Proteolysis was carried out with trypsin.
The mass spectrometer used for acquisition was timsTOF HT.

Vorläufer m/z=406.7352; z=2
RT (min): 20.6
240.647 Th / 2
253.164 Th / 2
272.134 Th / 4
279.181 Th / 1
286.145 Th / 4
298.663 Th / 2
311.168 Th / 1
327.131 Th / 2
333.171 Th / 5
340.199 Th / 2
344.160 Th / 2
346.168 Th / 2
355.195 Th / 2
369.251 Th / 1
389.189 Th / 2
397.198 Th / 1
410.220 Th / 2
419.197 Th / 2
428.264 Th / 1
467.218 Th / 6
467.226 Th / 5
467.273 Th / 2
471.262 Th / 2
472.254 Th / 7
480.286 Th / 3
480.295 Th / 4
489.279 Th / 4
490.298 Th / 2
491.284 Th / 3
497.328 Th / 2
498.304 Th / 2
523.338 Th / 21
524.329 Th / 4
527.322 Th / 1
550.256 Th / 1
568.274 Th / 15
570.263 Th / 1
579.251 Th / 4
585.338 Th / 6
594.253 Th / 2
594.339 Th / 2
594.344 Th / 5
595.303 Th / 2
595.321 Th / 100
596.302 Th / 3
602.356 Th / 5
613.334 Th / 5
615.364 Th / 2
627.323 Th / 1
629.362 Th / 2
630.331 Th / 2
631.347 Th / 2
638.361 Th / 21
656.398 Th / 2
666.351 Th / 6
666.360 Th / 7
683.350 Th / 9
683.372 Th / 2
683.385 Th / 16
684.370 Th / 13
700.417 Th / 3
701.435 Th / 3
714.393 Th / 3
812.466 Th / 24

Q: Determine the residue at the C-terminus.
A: Lysine, written K.

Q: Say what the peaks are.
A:
489.279	y(4)
602.356	y(5) +I
701.435	y(6) +V
480.295	b(4)
240.647	b(4) 2+
595.321	b(5) +D
666.360	b(6) +A
471.262	y(4)-H2O
472.254	y(4)-NH3
585.338	y(5)-NH3
638.361	a(6)
812.466	p

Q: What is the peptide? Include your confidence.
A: [Gln->pyro-Glu]-QVIRDAK (prob. 99%)